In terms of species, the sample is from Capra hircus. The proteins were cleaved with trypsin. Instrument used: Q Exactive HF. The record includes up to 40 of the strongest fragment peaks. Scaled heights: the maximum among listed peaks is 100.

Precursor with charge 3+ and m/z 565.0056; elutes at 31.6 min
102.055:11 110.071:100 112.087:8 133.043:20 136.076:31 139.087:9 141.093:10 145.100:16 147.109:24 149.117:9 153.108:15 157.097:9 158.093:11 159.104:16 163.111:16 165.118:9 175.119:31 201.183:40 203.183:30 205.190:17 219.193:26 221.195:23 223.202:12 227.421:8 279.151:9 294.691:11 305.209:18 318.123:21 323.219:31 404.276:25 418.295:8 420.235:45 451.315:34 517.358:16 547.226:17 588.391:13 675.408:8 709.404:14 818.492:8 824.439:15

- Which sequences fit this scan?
  (itraq8)-VLATETVSHK(itraq8), near certain

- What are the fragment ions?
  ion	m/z
imm E	102.055
imm H	110.071
y2++	294.691
cleaved tag	305.209
b1	404.276
y1	451.315
b2	517.358
b3	588.391
y3	675.408
b5	818.492

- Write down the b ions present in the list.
  b1, b2, b3 and b5.

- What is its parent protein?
  RNA ligase 1 (RLIG1, A0A452EAB9), residues 34 to 43.

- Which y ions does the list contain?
  y1, y2 and y3.